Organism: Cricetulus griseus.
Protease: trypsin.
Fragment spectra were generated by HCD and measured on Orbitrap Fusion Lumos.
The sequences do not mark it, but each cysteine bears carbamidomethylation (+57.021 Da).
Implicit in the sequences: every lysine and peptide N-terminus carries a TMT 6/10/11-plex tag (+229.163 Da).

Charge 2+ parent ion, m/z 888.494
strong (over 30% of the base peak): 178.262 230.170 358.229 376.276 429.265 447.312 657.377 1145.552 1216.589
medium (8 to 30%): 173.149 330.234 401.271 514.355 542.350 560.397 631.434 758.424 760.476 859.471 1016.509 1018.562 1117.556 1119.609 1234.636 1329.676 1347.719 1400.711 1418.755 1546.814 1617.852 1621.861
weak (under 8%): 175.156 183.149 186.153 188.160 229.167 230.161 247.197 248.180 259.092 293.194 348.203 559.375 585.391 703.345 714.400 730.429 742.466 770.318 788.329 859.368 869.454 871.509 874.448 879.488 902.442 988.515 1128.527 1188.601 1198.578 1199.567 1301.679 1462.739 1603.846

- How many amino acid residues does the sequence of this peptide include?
  A total of 12 residues.

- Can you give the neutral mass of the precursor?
  1774.973 Da, calculated as (m/z − 1.00728) × 2.

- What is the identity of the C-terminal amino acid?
  K, that is, lysine.

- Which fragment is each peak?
  376.276: y_1; 447.312: y_2; 560.397: y_3; 631.434: y_4; 760.476: y_5; 1018.562: y_7; 1119.609: y_8; 1234.636: y_9; 1347.719: y_10; 1418.755: y_11; 358.229: b_1; 429.265: b_2; 542.350: b_3; 657.377: b_4; 758.424: b_5; 1016.509: b_7; 1145.552: b_8; 1216.589: b_9; 1329.676: b_10; 1400.711: b_11; 742.466: y_5-H2O; 871.509: y_6-H2O; 869.454: b_6-H2O; 1128.527: b_8-NH3; 1198.578: b_9-H2O; 1199.567: b_9-NH3; 330.234: a_1; 401.271: a_2; 514.355: a_3; 730.429: a_5; 988.515: a_7; 1117.556: a_8; 1188.601: a_9; 1301.679: a_10; 879.488: p-H2O²⁺; 259.092: internal EE; 230.170: whole tag

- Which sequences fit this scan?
  QALDTEEEAIAK - 0.99

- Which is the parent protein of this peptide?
  Reticulophagy regulator 2 isoform X3 (Retreg2, A0A9J7FBZ1), residues 394 to 405 (not unique: other genes encoding it, 1).

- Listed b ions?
  b1, b2, b3, b4, b5, b7, b8, b9, b10 and b11.

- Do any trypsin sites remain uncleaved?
  There are none.

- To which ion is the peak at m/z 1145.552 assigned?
  The ion b_8 gives the peak at m/z 1145.552; it corresponds to the first 8 residues (QALDTEEE), charge 1+.